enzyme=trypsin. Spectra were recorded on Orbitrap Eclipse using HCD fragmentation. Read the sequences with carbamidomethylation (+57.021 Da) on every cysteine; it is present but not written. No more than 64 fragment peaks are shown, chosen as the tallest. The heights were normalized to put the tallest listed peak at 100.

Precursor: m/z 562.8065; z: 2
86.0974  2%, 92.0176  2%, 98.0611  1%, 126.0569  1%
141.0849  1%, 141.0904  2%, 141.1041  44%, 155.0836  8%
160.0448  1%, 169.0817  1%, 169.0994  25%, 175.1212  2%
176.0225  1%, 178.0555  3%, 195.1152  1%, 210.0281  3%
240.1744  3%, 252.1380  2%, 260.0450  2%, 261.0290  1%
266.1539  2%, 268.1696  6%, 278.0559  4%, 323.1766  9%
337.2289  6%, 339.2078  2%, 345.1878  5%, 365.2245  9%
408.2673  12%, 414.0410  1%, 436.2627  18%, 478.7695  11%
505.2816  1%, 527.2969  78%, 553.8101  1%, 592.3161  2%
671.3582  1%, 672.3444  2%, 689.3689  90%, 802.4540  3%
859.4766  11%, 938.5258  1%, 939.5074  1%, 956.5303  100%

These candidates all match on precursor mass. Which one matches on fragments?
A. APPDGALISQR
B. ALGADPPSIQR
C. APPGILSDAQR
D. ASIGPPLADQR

C, which is APPGILSDAQR.

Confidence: 99%
Peak assignments: [(175.1212, "y1"), (689.3689, "y6"), (345.1878, "y6^2+"), (802.4540, "y7"), (859.4766, "y8"), (956.5303, "y9"), (478.7695, "y9^2+"), (527.2969, "y10^2+"), (169.0994, "b2"), (266.1539, "b3"), (323.1766, "b4"), (436.2627, "b5"), (671.3582, "y6-H2O"), (672.3444, "y6-NH3"), (938.5258, "y9-H2O"), (939.5074, "y9-NH3"), (141.1041, "a2"), (408.2673, "a5"), (553.8101, "prec-H2O^2+"), (155.0836, "PG internal"), (195.1152, "PP internal"), (252.1380, "PPG internal"), (268.1696, "PGI internal"), (365.2245, "PPGI internal"), (86.0974, "immonium L/I")]